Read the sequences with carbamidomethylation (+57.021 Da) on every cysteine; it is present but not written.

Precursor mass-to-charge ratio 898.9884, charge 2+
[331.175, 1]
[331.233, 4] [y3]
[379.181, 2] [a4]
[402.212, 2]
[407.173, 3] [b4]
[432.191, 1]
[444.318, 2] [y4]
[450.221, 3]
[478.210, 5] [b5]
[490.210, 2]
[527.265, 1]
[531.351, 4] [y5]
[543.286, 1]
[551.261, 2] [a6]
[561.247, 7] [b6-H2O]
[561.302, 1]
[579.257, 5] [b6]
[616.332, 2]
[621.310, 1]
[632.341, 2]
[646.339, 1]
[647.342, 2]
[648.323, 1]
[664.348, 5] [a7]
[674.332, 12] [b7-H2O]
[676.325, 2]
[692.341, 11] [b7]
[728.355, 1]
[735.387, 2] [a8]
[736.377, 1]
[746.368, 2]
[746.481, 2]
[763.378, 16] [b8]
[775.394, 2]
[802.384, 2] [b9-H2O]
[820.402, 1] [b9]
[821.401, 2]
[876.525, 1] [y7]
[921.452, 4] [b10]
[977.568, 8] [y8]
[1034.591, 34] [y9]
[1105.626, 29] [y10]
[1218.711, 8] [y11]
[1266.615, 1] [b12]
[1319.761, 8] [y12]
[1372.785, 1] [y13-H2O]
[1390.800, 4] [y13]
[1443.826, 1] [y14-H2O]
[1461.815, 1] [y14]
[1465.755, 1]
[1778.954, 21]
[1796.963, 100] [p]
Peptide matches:
  FGMAATLAGTMK[hydroxyisobutyryl]SLIAK (confidence 90%)
Formula: C80H137N19O23S2
Theoretical neutral mass: 1795.9576 Da
Precursor mass error: +2.6 ppm
Intensity explained: 84%
Bond coverage: 11 of 16
Measured neutral mass: 1795.962 Da
Stretches of unproven order: F1-M3, M11-K12, I15-K17

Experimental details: Species: Mus musculus. Sample details: material: kidney. Proteolysis: trypsin. These spectra were measured on timsTOF Pro. Fragment m/z values are singly charged equivalents where a charge could be assigned, and as recorded otherwise.